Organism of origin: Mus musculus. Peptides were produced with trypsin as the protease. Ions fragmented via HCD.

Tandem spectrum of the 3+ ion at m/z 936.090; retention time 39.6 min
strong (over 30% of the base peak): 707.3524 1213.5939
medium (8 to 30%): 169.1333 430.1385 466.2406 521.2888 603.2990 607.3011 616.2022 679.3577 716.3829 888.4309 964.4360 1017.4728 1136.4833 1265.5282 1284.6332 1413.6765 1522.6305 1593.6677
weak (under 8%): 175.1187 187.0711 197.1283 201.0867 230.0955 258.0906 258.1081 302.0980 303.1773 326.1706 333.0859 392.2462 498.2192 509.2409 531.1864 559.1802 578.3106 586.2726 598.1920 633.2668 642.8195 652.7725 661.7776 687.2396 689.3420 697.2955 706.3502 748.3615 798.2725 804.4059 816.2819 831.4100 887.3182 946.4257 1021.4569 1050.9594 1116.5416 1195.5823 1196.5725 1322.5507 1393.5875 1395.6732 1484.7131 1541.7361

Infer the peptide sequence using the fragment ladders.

Charge 3+ and m/z 936.090 put the neutral mass of the precursor at 2805.248 Da.

y series, read from the C-terminus, starting from water plus a proton (19.018):
y1 175.1187: +156.1009 = R
y2 303.1773: +128.0586 = Q
y3 466.2406: +163.0633 = Y
y4 603.2990: +137.0584 = H
y5 716.3829: +113.0839 = L/I
y6 831.4100: +115.0271 = D
y7 888.4309: +57.0209 = G
y8 1017.4728: +129.0419 = E
y9 1116.5416: +99.0688 = V
y10 1213.5939: +97.0523 = P
y11 1284.6332: +71.0393 = A
y12 1413.6765: +129.0433 = E
y13 1484.7131: +71.0366 = A
y14 1541.7361: +57.0230 = G
Between the last y ion and the whole peptide (MH+): 1264.52 = a gap, left open

b fragments, read from the N-terminus, starting with one proton (1.007):
b1 392.2462: +391.2389 = S with the terminal +304.21
b2 521.2888: +129.0426 = E
b3 578.3106: +57.0218 = G
b4 707.3524: +129.0418 = E
b5 804.4059: +97.0535 = P
b6 964.4360: +160.0301 = C(+57.02)
b7 1021.4569: +57.0209 = G
b8 1136.4833: +115.0264 = D
b9 1265.5282: +129.0449 = E
b10 1322.5507: +57.0225 = G
b11 1393.5875: +71.0368 = A
b12 1522.6305: +129.0430 = E
b13 1593.6677: +71.0372 = A

Matched to (+304.21)-SEGEPC(+57.02)GDEGAEAPVEGDIHYQR, 2805.247 Da calc. Caveat: nothing in these steps tells L from I.

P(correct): 99%
Marked peaks: int PV-CO = 169.1333 | y1+ = 175.1187 | int EG = 187.0711 | int PV = 197.1283 | int AE = 201.0867 | int PC(+57.02)-CO = 230.0955 | int PC(+57.02) = 258.0906 | int EGA = 258.1081 | int GDE = 302.0980 | y2+ = 303.1773 | int PVE = 326.1706 | int C(+57.02)GD = 333.0859 | b1+ = 392.2462 | int PC(+57.02)GD = 430.1385 | y3+ = 466.2406 | int PVEGD = 498.2192 | y8++ = 509.2409 | b2+ = 521.2888 | int PC(+57.02)GDE = 559.1802 | b3+ = 578.3106 | y4-NH3+ = 586.2726 | y4+ = 603.2990 | y10++ = 607.3011 | int PC(+57.02)GDEG = 616.2022 | y11++ = 642.8195 | a4+ = 679.3577 | b4-H2O+ = 689.3420 | b4+ = 707.3524 | y5+ = 716.3829 | b5+ = 804.4059 | y6+ = 831.4100 | y7+ = 888.4309 | b6-H2O+ = 946.4257 | b6+ = 964.4360 | y8+ = 1017.4728 | b7+ = 1021.4569 | y9+ = 1116.5416 | b8+ = 1136.4833 | y10-H2O+ = 1195.5823 | y10-NH3+ = 1196.5725 | y10+ = 1213.5939 | b9+ = 1265.5282 | y11+ = 1284.6332 | b10+ = 1322.5507 | b11+ = 1393.5875 | y12-H2O+ = 1395.6732 | y12+ = 1413.6765 | y13+ = 1484.7131 | b12+ = 1522.6305 | y14+ = 1541.7361 | b13+ = 1593.6677